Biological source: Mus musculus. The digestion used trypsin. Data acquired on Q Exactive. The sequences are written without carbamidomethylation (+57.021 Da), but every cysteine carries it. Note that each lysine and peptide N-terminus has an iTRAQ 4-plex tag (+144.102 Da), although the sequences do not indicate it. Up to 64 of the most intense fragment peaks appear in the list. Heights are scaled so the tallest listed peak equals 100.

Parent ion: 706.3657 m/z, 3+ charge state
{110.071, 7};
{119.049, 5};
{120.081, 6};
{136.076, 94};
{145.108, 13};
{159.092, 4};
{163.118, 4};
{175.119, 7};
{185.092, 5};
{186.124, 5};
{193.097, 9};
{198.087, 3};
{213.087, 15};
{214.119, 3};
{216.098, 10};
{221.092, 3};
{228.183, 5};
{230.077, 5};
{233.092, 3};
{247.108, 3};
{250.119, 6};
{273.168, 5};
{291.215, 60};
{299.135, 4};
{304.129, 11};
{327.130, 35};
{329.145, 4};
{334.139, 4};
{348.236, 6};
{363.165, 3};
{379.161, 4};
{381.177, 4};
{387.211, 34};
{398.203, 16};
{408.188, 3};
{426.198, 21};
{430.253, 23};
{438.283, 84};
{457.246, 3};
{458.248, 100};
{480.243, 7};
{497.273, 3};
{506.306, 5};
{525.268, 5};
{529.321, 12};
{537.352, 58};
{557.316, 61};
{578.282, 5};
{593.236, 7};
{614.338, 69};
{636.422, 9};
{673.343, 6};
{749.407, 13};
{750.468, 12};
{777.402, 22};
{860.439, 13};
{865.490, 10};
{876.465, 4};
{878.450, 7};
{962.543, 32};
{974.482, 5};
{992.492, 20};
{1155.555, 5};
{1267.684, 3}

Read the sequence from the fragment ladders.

Precursor m/z = 706.3657, charge = 3+, neutral mass = 2116.075 Da.

y ions read from the C-terminal end; the starting point is water plus a proton (19.018):
y1 291.215: +272.197 = K(+144.10)
y2 438.283: +147.068 = F
y3 537.352: +99.069 = V
y4 636.422: +99.070 = V
y5 750.468: +114.046 = N
y6 865.490: +115.022 = D
y7 962.543: +97.053 = P
Remainder from the last y ion to MH+: 1154.54 = unidentified residues

b ions: N-terminus first, starting mass one proton (1.007):
b ion 273.168: +272.161 = possibly Q, or A + G, after taking off the terminal +144.10
b ion 387.211: +114.043 = N
b ion 458.248: +71.037 = A
b ion 557.316: +99.068 = V
b ion 614.338: +57.022 = G
b ion 777.402: +163.064 = Y
b ion 878.450: +101.048 = T
b ion 992.492: +114.042 = N
b ion 1155.555: +163.063 = Y

These singly charged ions give only part of the sequence: [272.161 Da]NAVGYTNYPDNVVFK.

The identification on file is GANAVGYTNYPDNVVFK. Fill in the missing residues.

272.161 = (itraq4)-GA (calculated 272.161)
Its calculated mass is 2116.083 Da, and the precursor gives 2116.075.

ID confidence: 0.99
Labelled peaks:
mz,ion
120.081,immonium F
136.076,immonium Y
145.108,tag ion
185.092,int PD-CO
186.124,int NV-CO
193.097,int GY-CO
198.087,int TN-H2O
213.087,int PD
214.119,int NV
216.098,int TN
221.092,int GY
230.077,int DN
273.168,b2
291.215,y1
327.130,int PDN
329.145,int DNV
379.161,int YTN
387.211,b3
426.198,int PDNV
430.253,a4
438.283,y2
458.248,b4
525.268,int PDNVV
529.321,a5
537.352,y3
557.316,b5
614.338,b6
636.422,y4
749.407,a7
750.468,y5
777.402,b7
860.439,b8-H2O
865.490,y6
878.450,b8
962.543,y7
974.482,b9-H2O
992.492,b9
1155.555,b10